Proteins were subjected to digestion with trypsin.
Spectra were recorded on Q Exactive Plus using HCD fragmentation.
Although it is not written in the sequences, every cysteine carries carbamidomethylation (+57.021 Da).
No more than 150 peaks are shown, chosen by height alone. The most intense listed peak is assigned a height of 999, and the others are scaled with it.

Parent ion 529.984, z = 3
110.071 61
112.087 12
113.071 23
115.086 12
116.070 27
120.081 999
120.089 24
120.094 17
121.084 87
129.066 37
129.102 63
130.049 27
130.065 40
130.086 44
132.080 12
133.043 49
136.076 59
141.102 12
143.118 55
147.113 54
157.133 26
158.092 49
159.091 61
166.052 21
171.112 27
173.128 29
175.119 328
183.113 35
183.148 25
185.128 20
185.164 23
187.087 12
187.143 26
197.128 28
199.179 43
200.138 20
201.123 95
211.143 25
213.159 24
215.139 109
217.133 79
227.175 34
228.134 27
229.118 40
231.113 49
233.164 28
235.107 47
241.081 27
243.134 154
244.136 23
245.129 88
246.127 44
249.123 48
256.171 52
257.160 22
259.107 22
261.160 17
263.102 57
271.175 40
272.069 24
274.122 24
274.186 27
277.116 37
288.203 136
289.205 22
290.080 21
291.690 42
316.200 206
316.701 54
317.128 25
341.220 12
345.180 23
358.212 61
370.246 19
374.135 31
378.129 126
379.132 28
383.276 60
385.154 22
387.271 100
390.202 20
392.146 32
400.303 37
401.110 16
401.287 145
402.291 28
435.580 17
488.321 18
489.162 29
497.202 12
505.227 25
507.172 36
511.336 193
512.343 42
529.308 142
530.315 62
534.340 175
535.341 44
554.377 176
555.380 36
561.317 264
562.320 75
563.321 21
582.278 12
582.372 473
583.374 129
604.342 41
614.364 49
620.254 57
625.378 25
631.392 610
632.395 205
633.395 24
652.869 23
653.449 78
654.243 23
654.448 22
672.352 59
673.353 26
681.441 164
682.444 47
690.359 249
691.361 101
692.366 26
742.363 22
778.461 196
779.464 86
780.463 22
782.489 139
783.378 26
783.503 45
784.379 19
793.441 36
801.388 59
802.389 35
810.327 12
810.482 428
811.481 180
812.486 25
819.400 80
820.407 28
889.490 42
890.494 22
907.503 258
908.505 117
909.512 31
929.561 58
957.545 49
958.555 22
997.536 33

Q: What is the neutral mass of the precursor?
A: Subtract 1.00728 from the m/z and multiply the result by 3: 1586.930 Da.

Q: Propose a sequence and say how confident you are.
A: RILQAVEFPFLVR, 99%

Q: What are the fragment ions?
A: y1+ = 175.119, y2+ = 274.186, y3+ = 387.271, y4+ = 534.340, y5+ = 631.392, y5++ = 316.200, y6+ = 778.461, y7+ = 907.503, b3+ = 383.276, b4+ = 511.336, b4++ = 256.171, b5+ = 582.372, b5++ = 291.690, b6+ = 681.441, b6++ = 341.220, b7+ = 810.482, b8+ = 957.545, y1-NH3+ = 158.092, y2-NH3+ = 257.160, y3-NH3+ = 370.246, y5-NH3+ = 614.364, y7-H2O+ = 889.490, a5+ = 554.377, a6+ = 653.449, a7+ = 782.489, a8+ = 929.561, AV-CO internal = 143.118, AV internal = 171.112, LV-CO internal = 185.164, IL-CO internal = 199.179, VE-CO internal = 201.123, LV internal = 213.159, FP-CO internal = 217.133, IL internal = 227.175, VE internal = 229.118, FL-CO internal = 233.164, FP internal = 245.129, EF-CO internal = 249.123, EF-H2O internal = 259.107, FL internal = 261.160, EF internal = 277.116, PFL internal = 358.212, imm R-NH3 = 112.087, imm F = 120.081, imm F isotope = 121.084, y5++ isotope = 316.701, b4+ isotope = 512.343, y4+ isotope = 535.341, a5+ isotope = 555.380, b5+ isotope = 583.374, y5+ isotope = 632.395, y5+ 2nd isotope = 633.395, a6+ isotope = 654.448, b6+ isotope = 682.444, y6+ isotope = 779.464, y6+ 2nd isotope = 780.463, b7+ isotope = 811.481, b7+ 2nd isotope = 812.486, y7-H2O+ isotope = 890.494, y7+ isotope = 908.505, y7+ 2nd isotope = 909.512, b8+ isotope = 958.555
Probably co-isolated: IEFDDFEECLLR [z=3] - b2+ = 243.134, y2+ = 288.203, b3+ = 390.202, y3+ = 401.287, b4+ = 505.227, y4+ = 561.317, b5+ = 620.254, y5+ = 690.359, y6+ = 819.400